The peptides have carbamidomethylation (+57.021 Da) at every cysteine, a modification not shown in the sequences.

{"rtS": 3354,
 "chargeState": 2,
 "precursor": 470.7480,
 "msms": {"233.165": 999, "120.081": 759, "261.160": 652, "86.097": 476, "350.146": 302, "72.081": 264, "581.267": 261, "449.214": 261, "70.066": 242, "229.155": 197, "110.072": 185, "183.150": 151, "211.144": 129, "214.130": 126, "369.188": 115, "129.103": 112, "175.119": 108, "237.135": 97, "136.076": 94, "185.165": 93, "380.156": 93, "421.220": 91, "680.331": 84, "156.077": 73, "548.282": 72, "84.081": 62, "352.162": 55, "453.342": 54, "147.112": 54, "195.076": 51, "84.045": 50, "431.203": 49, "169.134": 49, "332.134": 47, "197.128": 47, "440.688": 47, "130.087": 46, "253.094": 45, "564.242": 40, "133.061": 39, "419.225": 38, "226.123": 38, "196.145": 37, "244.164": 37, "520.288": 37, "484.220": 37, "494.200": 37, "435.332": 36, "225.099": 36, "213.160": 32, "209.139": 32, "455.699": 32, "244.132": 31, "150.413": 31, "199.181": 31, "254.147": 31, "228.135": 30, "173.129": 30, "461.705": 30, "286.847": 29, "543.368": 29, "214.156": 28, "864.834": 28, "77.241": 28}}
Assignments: 133.061 is y1 +N; 369.188 is y3 +HV; 581.267 is y5 +PD; 680.331 is y6 +V; 261.160 is b2 +FL; 352.162 is y3-NH3; 564.242 is y5-NH3; 233.165 is a2; 169.134 is internal VP-CO; 185.165 is internal LV-CO; 197.128 is internal VP; 209.139 is internal HV-CO; 213.160 is internal LV; 225.099 is internal DH-CO; 237.135 is internal HV; 253.094 is internal DH; 350.146 is internal PDH; 449.214 is internal VPDH; 70.066 is immonium P; 72.081 is immonium V; 86.097 is immonium L/I; 110.072 is immonium H; 120.081 is immonium F
Proposed peptides:
- FLVPDHVN (95%)
Elemental formula: C44H65N11O12; Error: +0.0 ppm; Cleavages seen: 4 of 7; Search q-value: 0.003; Measured neutral mass: 939.481 Da; Specificity: one end was not made by the enzyme

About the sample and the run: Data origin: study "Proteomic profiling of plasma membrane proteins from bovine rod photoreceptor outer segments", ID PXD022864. The study covers Bos taurus and Mus musculus. Sample details: material: retina serial section; section number: 4. The protease here was trypsin. The measurements used Q Exactive HF as the mass spectrometer and HCD for fragmentation.